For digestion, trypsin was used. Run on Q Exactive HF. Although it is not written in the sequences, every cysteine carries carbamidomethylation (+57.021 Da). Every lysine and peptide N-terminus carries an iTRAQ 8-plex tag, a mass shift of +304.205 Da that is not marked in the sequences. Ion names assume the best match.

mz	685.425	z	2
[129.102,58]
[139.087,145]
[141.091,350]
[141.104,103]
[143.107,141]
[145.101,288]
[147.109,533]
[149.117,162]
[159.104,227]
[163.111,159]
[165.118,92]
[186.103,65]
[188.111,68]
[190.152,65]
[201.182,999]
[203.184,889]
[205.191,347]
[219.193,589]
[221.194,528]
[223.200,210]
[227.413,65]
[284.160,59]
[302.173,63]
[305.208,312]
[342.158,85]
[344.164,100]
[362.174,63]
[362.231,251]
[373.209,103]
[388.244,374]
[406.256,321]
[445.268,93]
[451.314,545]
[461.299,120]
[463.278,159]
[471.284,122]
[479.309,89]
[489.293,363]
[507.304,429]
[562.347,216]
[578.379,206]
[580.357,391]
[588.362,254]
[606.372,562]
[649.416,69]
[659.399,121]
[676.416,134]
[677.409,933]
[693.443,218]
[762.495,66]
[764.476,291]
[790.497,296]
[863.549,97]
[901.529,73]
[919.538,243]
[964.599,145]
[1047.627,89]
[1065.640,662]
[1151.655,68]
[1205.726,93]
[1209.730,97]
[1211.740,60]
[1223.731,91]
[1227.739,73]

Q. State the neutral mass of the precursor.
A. Applying (m/z − 1.00728) × 2 yields 1368.835 Da.

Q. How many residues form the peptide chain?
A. The peptide is 7 residues long.

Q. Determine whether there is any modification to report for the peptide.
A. No, there is none to report.

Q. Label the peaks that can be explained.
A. {"677.409": "b(4)", "606.372": "b(3)", "451.314": "y(1)", "507.304": "b(2)", "580.357": "y(2)", "489.293": "b(2)-H2O", "406.256": "b(1)", "305.208": "cleaved tag", "790.497": "b(5)", "764.476": "y(4)", "588.362": "b(3)-H2O", "919.538": "b(6)", "693.443": "y(3)", "562.347": "y(2)-H2O", "578.379": "a(3)", "964.599": "y(6)", "676.416": "precursor-H2O^2", "659.399": "b(4)-H2O", "863.549": "y(5)", "479.309": "a(2)", "901.529": "b(6)-H2O", "649.416": "a(4)", "762.495": "a(5)"}

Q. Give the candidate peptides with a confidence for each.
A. TTVAIEK
How sure: 0.99

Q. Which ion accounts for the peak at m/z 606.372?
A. The peak at m/z 606.372 is assigned to b(3), which represents the first 3 residues (TTV), charge 1+.

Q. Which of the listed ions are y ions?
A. y1, y2, y3, y4, y5 and y6.

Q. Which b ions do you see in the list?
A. b1, b2, b3, b4, b5 and b6.